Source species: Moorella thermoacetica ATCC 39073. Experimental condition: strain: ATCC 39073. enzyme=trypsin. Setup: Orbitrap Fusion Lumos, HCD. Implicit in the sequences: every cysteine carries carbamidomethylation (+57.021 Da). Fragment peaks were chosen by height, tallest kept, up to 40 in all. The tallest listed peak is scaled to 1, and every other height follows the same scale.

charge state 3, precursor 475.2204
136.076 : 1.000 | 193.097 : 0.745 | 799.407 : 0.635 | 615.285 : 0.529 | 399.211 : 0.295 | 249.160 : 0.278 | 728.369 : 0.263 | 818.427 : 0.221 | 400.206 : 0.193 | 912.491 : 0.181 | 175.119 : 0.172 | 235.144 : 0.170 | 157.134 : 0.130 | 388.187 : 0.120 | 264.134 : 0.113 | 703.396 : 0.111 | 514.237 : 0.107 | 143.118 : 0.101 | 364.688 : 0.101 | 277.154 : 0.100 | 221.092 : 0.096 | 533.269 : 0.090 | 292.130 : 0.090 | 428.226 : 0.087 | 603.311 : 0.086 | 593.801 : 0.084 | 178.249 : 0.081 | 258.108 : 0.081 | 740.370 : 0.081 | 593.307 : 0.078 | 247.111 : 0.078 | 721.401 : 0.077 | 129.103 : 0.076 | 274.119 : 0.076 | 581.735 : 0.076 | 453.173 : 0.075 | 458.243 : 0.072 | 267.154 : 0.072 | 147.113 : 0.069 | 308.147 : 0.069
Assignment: IYDEYHLEGER
Est. probability: 0.90
Modified residues: none
Calculated monoisotopic mass: 1422.6416 Da
Error: -1.5 ppm
Matched intensity: 24%
Precursor neutral mass: 1422.639 Da
Peaks accounted for:
Imm-Y 136.076
y1 175.119
a2 249.160
b2 277.154
y5 603.311
y6 740.370
Likely co-fragmented peptide: GYQYIAITDHSR (3+, m/z 475.24): b2 221.092, y3 399.211, y4 514.237, y5 615.285, y6 728.369, y7 799.407, y8 912.491